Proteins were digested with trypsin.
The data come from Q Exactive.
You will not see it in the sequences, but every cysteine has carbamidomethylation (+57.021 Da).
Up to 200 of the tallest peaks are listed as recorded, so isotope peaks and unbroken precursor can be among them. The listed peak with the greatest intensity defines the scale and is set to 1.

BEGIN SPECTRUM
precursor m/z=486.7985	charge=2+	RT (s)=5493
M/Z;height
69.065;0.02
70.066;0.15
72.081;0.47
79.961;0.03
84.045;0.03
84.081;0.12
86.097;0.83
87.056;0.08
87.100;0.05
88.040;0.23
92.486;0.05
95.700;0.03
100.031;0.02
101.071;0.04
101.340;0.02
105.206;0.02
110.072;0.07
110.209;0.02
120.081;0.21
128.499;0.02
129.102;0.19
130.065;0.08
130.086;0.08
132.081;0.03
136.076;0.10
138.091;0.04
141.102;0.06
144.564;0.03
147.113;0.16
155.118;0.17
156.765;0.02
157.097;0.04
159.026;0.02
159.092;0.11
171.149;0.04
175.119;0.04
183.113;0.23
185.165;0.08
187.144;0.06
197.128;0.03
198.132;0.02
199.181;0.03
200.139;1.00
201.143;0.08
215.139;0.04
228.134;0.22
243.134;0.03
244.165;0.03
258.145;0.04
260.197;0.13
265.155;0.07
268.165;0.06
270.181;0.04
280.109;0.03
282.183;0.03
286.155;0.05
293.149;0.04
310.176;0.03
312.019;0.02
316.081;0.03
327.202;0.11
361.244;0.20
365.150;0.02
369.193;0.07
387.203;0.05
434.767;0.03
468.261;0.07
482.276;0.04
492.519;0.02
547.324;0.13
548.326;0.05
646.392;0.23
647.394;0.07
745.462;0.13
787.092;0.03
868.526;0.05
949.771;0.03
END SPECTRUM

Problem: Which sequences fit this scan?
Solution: NLVVWTIK
How sure: 99%

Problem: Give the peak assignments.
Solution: 200.139 is a2, 86.097 is imm L/I, 72.081 is imm V, 646.392 is y5, 228.134 is b2, 361.244 is y3, 129.102 is y1-H2O, 147.113 is y1, 260.197 is y2, 547.324 is y4, 745.462 is y6, 84.081 is imm K-NH3, 327.202 is b3, 159.092 is imm W, 201.143 is a2 isotope, 87.056 is a1, 130.086 is y1-NH3, 647.394 is y5 isotope, 369.193 is int. VWT-H2O, 187.144 is int. TI-CO, 286.155 is int. VW, 87.100 is imm L/I isotope, 387.203 is int. VWT, 548.326 is y4 isotope, 215.139 is int. TI, 310.176 is b3-NH3, 197.128 is int. TI-H2O

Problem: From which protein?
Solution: AP-1 complex subunit mu-2 (ap1m2, A0A8C4EHK8), residues 344 to 351.

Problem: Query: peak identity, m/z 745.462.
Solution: Peak m/z 745.462 -> y6: the last 6 residues (VVWTIK), charge 1+.

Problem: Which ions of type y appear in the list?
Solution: y1, y2, y3, y4, y5 and y6.

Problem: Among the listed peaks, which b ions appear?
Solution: b2 and b3.